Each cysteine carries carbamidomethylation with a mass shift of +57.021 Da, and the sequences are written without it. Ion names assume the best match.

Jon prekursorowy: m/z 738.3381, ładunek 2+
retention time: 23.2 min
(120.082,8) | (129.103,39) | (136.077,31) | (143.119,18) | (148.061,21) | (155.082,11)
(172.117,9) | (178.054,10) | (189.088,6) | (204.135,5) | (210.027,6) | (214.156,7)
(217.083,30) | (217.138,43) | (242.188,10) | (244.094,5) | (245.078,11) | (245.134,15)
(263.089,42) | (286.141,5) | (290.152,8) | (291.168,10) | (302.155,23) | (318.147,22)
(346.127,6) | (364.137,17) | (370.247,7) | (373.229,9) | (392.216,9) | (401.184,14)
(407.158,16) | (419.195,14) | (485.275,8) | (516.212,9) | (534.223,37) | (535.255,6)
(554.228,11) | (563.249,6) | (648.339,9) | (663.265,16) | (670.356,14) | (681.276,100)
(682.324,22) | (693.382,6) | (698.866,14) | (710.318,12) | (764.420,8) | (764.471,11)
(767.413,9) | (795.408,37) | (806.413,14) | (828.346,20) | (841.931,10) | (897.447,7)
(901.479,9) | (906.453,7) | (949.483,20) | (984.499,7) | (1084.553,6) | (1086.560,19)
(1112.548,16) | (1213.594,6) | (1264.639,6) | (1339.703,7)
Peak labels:
- 148.061: y1
- 263.089: y2
- 364.137: y3
- 681.276: y6
- 828.346: y7
- 242.188: b2
- 370.247: b3
- 485.275: b4
- 648.339: b5
- 795.408: b6
- 949.483: b8
- 1112.548: b9
- 1213.594: b10
- 245.078: y2-18
- 346.127: y3-18
- 663.265: y6-18
- 767.413: a6
- 1084.553: a9
- 318.147: internal PGY
- 407.158: internal QDY
- 419.195: internal PGYT
- 534.223: internal PGYTD
- 535.255: internal KQDY
- 554.228: internal QDYF
- 120.082: immonium F
- 136.077: immonium Y
Candidates, best first:
1) IKQDYFPGYTDE	very high
Formula: C68H94N14O23 | Mass error: +0.0 ppm | Share of listed intensity explained: 52% | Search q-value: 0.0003 | Precursor neutral mass: 1474.662 Da | Specificity: one end was not made by the enzyme

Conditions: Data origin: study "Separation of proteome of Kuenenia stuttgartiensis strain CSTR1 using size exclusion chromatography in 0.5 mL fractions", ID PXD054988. Sample source (organism): Candidatus Kuenenia stuttgartensis. Recorded for this sample: run type: fraction series; strain: CSTR1; material: cell extract; extract: size exclusion fraction F17 (0.5 mL); fraction: F17. Protease: trypsin. Tandem mass spectra were obtained on Orbitrap Fusion by means of HCD fragmentation.